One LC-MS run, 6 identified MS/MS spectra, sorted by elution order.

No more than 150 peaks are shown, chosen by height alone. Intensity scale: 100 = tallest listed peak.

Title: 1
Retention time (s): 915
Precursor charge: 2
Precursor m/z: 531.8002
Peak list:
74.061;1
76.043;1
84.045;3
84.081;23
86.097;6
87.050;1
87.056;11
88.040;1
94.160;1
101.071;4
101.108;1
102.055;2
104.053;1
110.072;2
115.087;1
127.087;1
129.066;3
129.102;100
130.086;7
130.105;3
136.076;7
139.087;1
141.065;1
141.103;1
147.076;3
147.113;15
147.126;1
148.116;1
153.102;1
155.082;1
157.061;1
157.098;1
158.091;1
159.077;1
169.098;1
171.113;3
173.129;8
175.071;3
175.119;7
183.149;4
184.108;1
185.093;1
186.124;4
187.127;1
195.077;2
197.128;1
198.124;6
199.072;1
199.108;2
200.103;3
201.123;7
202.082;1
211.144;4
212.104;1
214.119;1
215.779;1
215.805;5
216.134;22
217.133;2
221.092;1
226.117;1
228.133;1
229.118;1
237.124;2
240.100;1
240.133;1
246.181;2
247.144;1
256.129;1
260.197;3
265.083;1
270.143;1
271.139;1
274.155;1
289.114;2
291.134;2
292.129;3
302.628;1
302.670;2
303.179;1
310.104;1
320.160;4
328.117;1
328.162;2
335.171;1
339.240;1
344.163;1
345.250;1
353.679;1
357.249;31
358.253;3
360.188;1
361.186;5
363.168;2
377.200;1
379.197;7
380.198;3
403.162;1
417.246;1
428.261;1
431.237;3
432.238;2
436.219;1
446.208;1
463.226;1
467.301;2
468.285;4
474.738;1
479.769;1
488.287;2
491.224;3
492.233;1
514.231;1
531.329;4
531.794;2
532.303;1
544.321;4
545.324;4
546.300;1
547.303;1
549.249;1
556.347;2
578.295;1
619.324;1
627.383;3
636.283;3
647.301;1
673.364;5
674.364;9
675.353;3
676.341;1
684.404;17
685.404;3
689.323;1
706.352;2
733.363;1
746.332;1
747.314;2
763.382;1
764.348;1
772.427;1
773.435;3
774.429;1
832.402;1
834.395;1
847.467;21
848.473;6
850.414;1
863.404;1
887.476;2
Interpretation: SKYGAAQPLK [0.99]
Fragment assignments: 147.113 [y(1)]; 260.197 [y(2)]; 357.249 [y(3)]; 556.347 [y(5)]; 627.383 [y(6)]; 684.404 [y(7)]; 847.467 [y(8)]; 488.287 [y(9)²⁺]; 216.134 [b(2)]; 379.197 [b(3)]; 436.219 [b(4)]; 578.295 [b(6)]; 706.352 [b(7)]; 353.679 [b(7)²⁺]; 129.102 [y(1)-H2O]; 130.086 [y(1)-NH3]; 339.240 [y(3)-H2O]; 467.301 [y(4)-H2O]; 468.285 [y(4)-NH3]; 479.769 [y(9)-NH3²⁺]; 198.124 [b(2)-H2O]; 199.108 [b(2)-NH3]; 361.186 [b(3)-H2O]; 689.323 [b(7)-NH3]; 200.103 [int. GAA]; 271.139 [int. AAQ]; 292.129 [int. YGA]; 328.162 [int. GAAQ]; 363.168 [int. YGAA]; 84.045 [imm(Q-NH3)]; 84.081 [imm(K-NH3)]; 86.097 [imm(L/I)]; 101.071 [imm(Q)]; 101.108 [imm(K)]; 136.076 [imm(Y)]; 130.105 [y(1)-H2O+i]; 148.116 [y(1)+i]; 358.253 [y(3)+i]; 380.198 [b(3)+i]; 685.404 [y(7)+i]; 848.473 [y(8)+i]

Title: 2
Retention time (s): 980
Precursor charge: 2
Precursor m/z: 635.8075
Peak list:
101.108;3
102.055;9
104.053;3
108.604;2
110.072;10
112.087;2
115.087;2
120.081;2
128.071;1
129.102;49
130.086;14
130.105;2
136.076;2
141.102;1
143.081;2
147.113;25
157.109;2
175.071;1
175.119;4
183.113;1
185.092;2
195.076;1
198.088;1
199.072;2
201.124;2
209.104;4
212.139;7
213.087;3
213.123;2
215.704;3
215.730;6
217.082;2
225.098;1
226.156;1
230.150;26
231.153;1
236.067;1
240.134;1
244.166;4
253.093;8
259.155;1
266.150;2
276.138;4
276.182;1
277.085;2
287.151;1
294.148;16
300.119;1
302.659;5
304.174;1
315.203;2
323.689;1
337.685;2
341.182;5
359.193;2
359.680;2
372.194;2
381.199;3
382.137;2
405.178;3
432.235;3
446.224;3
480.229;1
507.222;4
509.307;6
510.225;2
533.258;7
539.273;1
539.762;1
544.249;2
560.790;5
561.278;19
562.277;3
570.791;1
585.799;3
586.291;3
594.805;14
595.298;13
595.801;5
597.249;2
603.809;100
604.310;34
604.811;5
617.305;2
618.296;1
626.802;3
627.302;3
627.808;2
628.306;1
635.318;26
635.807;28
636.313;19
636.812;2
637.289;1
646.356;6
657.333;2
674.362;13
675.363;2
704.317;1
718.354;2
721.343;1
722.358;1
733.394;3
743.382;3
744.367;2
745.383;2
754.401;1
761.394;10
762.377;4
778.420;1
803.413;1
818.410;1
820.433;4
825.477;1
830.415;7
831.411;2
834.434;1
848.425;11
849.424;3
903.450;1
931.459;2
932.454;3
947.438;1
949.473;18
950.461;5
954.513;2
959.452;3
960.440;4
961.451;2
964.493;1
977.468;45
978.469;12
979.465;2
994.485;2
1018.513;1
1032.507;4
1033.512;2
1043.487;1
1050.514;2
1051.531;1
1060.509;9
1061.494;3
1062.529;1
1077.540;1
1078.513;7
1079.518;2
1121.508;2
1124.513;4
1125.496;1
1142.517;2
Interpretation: RFQEISSEM[Oxidation]K [0.99]
Fragment assignments: 147.113 [y(1)]; 294.148 [y(2)]; 510.225 [y(4)]; 597.249 [y(5)]; 304.174 [b(2)]; 432.235 [b(3)]; 561.278 [b(4)]; 674.362 [b(5)]; 337.685 [b(5)²⁺]; 761.394 [b(6)]; 381.199 [b(6)²⁺]; 848.425 [b(7)]; 977.468 [b(8)]; 1124.513 [b(9)]; 129.102 [y(1)-H2O]; 130.086 [y(1)-NH3]; 230.150 [y(2)-CH4SO]; 276.138 [y(2)-H2O]; 359.193 [y(3)-CH4SO]; 405.178 [y(3)-H2O]; 446.224 [y(4)-CH4SO]; 533.258 [y(5)-CH4SO]; 1050.514 [y(9)-CH4SO]; 287.151 [b(2)-NH3]; 544.249 [b(4)-NH3]; 657.333 [b(5)-NH3]; 743.382 [b(6)-H2O]; 744.367 [b(6)-NH3]; 372.194 [b(6)-H2O²⁺]; 830.415 [b(7)-H2O]; 959.452 [b(8)-H2O]; 960.440 [b(8)-NH3]; 480.229 [b(8)-H2O²⁺]; 1060.509 [b(9)-CH4SO]; 276.182 [a(2)]; 733.394 [a(6)]; 820.433 [a(7)]; 949.473 [a(8)]; 603.809 [precursor-CH4SO²⁺]; 626.802 [precursor-H2O²⁺]; 635.807 [precursor²⁺]; 101.108 [imm(K)]; 102.055 [imm(E)]; 104.053 [imm(M)]; 112.087 [imm(R-NH3)]; 120.081 [imm(F)]; 130.105 [y(1)-H2O+i]; 231.153 [y(2)-CH4SO+i]; 562.277 [b(4)+i]; 604.310 [precursor-CH4SO²⁺+i]; 604.811 [precursor-CH4SO²⁺+2i]; 627.302 [precursor-H2O²⁺+i]; 627.808 [precursor-H2O²⁺+2i]; 628.306 [precursor-H2O²⁺+3i]; 636.313 [precursor²⁺+i]; 636.812 [precursor²⁺+2i]; 675.363 [b(5)+i]; 831.411 [b(7)-H2O+i]; 849.424 [b(7)+i]; 961.451 [b(8)-NH3+i]; 978.469 [b(8)+i]; 979.465 [b(8)+2i]

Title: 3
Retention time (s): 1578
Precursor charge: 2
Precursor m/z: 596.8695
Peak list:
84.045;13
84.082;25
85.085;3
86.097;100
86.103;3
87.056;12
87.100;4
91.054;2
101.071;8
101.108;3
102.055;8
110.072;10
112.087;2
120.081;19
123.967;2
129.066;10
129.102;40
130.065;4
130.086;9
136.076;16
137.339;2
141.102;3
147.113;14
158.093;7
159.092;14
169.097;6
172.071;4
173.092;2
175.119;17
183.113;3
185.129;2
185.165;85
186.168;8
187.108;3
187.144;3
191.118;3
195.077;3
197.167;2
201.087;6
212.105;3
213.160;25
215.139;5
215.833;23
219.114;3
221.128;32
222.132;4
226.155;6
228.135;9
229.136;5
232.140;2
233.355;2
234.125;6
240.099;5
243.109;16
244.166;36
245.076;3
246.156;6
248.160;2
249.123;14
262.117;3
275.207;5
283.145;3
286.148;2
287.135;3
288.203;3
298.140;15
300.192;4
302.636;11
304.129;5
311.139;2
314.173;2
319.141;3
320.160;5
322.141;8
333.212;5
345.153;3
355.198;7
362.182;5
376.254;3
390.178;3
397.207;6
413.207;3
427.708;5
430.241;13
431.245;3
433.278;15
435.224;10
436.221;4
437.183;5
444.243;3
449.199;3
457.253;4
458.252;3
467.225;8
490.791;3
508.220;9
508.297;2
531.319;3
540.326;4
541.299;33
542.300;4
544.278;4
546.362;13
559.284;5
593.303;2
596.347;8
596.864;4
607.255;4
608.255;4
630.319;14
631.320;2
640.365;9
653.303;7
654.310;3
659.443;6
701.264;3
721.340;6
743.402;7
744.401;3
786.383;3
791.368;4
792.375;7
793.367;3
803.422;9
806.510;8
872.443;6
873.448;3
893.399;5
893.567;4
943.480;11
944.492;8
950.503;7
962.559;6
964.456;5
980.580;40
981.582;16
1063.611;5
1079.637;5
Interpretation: IVSSFIIGTKK [0.99]
Fragment assignments: 147.113 [y(1)]; 275.207 [y(2)]; 376.254 [y(3)]; 433.278 [y(4)]; 546.362 [y(5)]; 659.443 [y(6)]; 806.510 [y(7)]; 980.580 [y(9)]; 490.791 [y(9)²⁺]; 1079.637 [y(10)]; 540.326 [y(10)²⁺]; 213.160 [b(2)]; 300.192 [b(3)]; 129.102 [y(1)-H2O]; 130.086 [y(1)-NH3]; 962.559 [y(9)-H2O]; 531.319 [y(10)-H2O²⁺]; 185.165 [a(2)]; 596.864 [precursor²⁺]; 304.129 [int. SSF-H2O]; 322.141 [int. SSF]; 435.224 [int. SSFI]; 84.082 [imm(K-NH3)]; 86.097 [imm(L/I)]; 101.108 [imm(K)]; 120.081 [imm(F)]; 85.085 [imm(K-NH3)+i]; 87.100 [imm(L/I)+i]; 186.168 [a(2)+i]; 981.582 [y(9)+i]
Likely co-fragmented peptide: AGNFYVPAEPK (2+), giving 129.066 [b(2)]; 243.109 [b(3)]; 244.166 [y(2)]; 390.178 [b(4)]; 444.243 [y(4)]; 541.299 [y(5)]; 640.365 [y(6)]; 950.503 [y(8)]

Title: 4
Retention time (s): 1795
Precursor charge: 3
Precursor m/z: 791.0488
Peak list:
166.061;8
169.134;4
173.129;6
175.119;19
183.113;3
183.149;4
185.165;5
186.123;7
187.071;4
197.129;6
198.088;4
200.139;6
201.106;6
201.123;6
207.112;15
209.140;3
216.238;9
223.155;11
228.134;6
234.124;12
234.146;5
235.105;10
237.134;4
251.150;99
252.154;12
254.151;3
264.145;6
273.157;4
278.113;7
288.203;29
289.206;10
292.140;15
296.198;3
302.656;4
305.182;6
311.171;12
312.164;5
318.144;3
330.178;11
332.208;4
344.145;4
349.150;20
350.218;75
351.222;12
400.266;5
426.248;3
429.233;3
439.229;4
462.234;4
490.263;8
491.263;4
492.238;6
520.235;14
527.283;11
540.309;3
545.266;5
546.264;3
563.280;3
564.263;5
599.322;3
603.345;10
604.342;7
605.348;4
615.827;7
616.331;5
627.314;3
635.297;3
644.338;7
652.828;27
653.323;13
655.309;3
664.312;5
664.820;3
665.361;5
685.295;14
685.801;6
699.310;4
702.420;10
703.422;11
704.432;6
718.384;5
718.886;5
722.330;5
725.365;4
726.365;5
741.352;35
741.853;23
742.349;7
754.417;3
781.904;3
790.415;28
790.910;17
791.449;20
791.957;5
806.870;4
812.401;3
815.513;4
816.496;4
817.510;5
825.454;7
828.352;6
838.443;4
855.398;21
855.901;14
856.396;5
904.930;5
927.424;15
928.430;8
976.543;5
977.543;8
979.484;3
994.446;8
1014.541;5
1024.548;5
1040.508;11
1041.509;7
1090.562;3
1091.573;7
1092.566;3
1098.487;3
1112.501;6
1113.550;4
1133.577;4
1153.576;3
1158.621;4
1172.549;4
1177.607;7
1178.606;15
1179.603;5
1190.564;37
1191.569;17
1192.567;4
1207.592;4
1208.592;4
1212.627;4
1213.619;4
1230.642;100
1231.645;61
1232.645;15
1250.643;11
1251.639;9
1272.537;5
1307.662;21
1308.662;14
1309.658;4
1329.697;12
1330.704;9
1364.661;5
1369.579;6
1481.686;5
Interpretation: AYNLTVPMPGHPVSNASAGSDASK [0.99]
Fragment assignments: 234.146 [y(2)]; 305.182 [y(3)]; 564.263 [y(6)]; 635.297 [y(7)]; 722.330 [y(8)]; 994.446 [y(11)]; 1190.564 [y(13)]; 664.312 [y(14)²⁺]; 1481.686 [y(16)]; 741.352 [y(16)²⁺]; 806.870 [y(17)²⁺]; 855.398 [y(18)²⁺]; 904.930 [y(19)²⁺]; 235.105 [b(2)]; 349.150 [b(3)]; 462.234 [b(4)]; 563.280 [b(5)]; 1172.549 [y(13)-H2O]; 655.309 [y(14)-H2O²⁺]; 545.266 [b(5)-H2O]; 644.338 [b(6)-H2O]; 207.112 [a(2)]; 664.820 [y(14)²⁺+i]; 741.853 [y(16)²⁺+i]; 742.349 [y(16)²⁺+2i]; 855.901 [y(18)²⁺+i]; 856.396 [y(18)²⁺+2i]; 1191.569 [y(13)+i]; 1192.567 [y(13)+2i]

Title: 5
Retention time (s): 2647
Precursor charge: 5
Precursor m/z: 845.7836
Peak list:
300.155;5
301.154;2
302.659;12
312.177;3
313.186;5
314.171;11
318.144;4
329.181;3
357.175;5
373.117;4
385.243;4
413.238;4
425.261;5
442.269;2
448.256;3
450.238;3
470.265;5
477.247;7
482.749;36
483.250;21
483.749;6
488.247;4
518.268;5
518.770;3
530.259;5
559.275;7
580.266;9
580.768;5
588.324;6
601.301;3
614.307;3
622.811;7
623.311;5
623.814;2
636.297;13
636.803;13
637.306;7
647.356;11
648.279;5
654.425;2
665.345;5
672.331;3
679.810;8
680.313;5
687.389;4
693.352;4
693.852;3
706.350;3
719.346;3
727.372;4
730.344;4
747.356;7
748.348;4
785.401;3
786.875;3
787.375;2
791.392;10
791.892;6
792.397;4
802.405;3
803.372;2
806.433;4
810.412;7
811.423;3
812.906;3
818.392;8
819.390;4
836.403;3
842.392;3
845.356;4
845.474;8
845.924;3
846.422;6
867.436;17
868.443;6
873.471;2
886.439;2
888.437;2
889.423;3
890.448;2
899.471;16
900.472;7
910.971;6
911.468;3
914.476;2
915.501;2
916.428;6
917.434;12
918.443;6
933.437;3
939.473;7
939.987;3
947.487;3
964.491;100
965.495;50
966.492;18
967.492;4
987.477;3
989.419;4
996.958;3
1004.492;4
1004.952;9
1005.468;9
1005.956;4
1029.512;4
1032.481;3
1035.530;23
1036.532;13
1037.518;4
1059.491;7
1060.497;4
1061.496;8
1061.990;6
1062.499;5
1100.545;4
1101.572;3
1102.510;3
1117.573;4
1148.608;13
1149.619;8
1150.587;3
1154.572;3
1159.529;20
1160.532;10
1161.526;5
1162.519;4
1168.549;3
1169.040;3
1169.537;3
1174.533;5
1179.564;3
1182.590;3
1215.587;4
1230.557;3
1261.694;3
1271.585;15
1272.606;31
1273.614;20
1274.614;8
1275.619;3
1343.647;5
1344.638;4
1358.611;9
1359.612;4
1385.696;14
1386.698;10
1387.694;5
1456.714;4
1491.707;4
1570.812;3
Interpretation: AGALYMTIDKDLSGC[Carbamidomethyl]MYC[Carbamidomethyl]FQQAQTLSPDC[Carbamidomethyl]PDVYLHR [0.90]
Fragment assignments: 312.177 [y(2)]; 425.261 [y(3)]; 588.324 [y(4)]; 687.389 [y(5)]; 802.405 [y(6)]; 899.471 [y(7)]; 450.238 [y(7)²⁺]; 1059.491 [y(8)]; 530.259 [y(8)²⁺]; 1174.533 [y(9)]; 1271.585 [y(10)]; 636.297 [y(10)²⁺]; 1358.611 [y(11)]; 679.810 [y(11)²⁺]; 786.875 [y(13)²⁺]; 886.439 [y(15)²⁺]; 313.186 [b(4)]; 1179.564 [b(11)]; 785.401 [y(6)-NH3]; 1005.468 [y(17)-H2O²⁺]; 1159.529 [y(19)-NH3²⁺]; 842.392 [precursor-NH3⁵⁺]; 373.117 [int. PDC[Carbamidomethyl]]; 636.803 [y(10)²⁺+i]; 637.306 [y(10)²⁺+2i]; 680.313 [y(11)²⁺+i]; 787.375 [y(13)²⁺+i]; 900.472 [y(7)+i]; 1060.497 [y(8)+i]; 1359.612 [y(11)+i]

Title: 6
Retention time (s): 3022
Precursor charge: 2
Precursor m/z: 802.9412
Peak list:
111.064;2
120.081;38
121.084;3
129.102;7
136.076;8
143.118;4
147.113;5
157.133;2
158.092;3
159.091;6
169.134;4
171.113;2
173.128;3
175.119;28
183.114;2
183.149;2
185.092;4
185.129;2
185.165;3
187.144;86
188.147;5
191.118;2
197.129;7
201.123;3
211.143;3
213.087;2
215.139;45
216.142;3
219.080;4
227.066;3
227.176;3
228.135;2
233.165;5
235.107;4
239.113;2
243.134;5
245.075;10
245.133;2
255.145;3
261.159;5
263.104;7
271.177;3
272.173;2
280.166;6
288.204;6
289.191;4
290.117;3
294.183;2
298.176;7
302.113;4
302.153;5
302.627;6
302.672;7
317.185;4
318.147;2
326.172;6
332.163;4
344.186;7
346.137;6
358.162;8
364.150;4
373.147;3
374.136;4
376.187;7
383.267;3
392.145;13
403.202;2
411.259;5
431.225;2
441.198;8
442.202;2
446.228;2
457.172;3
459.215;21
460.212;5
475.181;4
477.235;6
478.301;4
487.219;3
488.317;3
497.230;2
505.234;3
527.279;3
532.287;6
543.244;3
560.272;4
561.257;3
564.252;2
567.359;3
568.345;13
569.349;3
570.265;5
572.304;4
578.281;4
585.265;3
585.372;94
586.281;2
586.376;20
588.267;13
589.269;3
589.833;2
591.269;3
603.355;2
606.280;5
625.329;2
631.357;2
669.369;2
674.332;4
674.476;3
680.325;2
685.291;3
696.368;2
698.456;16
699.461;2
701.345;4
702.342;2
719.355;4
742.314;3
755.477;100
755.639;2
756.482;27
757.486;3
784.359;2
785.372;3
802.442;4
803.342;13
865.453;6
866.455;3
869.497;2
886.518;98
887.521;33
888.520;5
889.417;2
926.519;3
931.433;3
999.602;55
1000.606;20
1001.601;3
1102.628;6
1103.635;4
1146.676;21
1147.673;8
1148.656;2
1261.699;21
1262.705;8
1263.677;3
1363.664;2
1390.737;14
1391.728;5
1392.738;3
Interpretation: TLEDFLMGIPSIIR [0.99]
Fragment assignments: 175.119 [y(1)]; 288.204 [y(2)]; 488.317 [y(4)]; 585.372 [y(5)]; 698.456 [y(6)]; 755.477 [y(7)]; 886.518 [y(8)]; 999.602 [y(9)]; 1146.676 [y(10)]; 1261.699 [y(11)]; 631.357 [y(11)²⁺]; 1390.737 [y(12)]; 215.139 [b(2)]; 344.186 [b(3)]; 606.280 [b(5)]; 719.355 [b(6)]; 158.092 [y(1)-NH3]; 271.177 [y(2)-NH3]; 567.359 [y(5)-H2O]; 568.345 [y(5)-NH3]; 869.497 [y(8)-NH3]; 197.129 [b(2)-H2O]; 326.172 [b(3)-H2O]; 441.198 [b(4)-H2O]; 588.267 [b(5)-H2O]; 701.345 [b(6)-H2O]; 889.417 [b(8)-H2O]; 187.144 [a(2)]; 578.281 [a(5)]; 143.118 [int. GI-CO]; 171.113 [int. GI]; 173.128 [int. SI-CO]; 183.114 [int. SI-H2O]; 183.149 [int. IP-CO]; 185.092 [int. PS]; 201.123 [int. SI]; 211.143 [int. IP]; 227.066 [int. ED-H2O]; 227.176 [int. II]; 233.165 [int. FL-CO]; 235.107 [int. DF-CO]; 243.134 [int. LE]; 245.075 [int. ED]; 245.133 [int. LM]; 261.159 [int. FL]; 263.104 [int. DF]; 280.166 [int. IPS-H2O]; 298.176 [int. IPS]; 302.153 [int. LMG]; 358.162 [int. LED]; 374.136 [int. EDF-H2O]; 376.187 [int. DFL]; 392.145 [int. EDF]; 411.259 [int. IPSI]; 120.081 [imm(F)]; 121.084 [imm(F)+i]; 188.147 [a(2)+i]; 216.142 [b(2)+i]; 442.202 [b(4)-H2O+i]; 569.349 [y(5)-NH3+i]; 586.376 [y(5)+i]; 589.269 [b(5)-H2O+i]; 699.461 [y(6)+i]; 702.342 [b(6)-H2O+i]; 756.482 [y(7)+i]; 757.486 [y(7)+2i]; 887.521 [y(8)+i]; 888.520 [y(8)+2i]; 1000.606 [y(9)+i]; 1001.601 [y(9)+2i]; 1147.673 [y(10)+i]; 1262.705 [y(11)+i]

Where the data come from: The biological source of the sample is Echinococcus multilocularis. Experimental condition: material: metacestode vesicle tissue; method: nanoLC C18, Q Exactive, data-dependent label-free. Digestion enzyme: trypsin. Fragmentation: HCD.